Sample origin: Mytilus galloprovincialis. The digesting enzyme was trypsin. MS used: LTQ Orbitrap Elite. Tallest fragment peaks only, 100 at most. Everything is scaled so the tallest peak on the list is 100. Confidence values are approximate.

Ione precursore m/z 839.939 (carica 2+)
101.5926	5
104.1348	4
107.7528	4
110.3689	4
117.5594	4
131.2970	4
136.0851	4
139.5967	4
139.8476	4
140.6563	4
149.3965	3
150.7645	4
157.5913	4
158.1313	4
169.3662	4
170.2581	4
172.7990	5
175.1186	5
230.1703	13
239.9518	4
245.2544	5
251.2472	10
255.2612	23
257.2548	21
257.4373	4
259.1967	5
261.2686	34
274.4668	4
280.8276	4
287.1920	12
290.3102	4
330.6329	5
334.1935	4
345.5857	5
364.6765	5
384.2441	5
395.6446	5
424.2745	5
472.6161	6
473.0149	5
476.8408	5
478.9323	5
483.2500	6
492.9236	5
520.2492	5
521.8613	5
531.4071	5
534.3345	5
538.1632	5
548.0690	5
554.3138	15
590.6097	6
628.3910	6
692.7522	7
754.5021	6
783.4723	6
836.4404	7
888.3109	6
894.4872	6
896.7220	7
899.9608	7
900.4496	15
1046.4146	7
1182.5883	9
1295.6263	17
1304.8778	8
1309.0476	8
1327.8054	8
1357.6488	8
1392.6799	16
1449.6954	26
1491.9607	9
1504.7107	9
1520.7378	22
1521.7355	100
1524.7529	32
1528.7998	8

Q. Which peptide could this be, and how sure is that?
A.
  [TMT6plex]-GPP[Oxidation]GPQGPQGVTGER | 90%

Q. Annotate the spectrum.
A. y1 175.1186, tag ion 230.1703, a1 259.1967, b1 287.1920, b2 384.2441, b4 554.3138, b7 836.4404, y9 900.4496, y12 1182.5883, y13 1295.6263, y14 1392.6799

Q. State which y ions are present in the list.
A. y1, y9, y12, y13 and y14.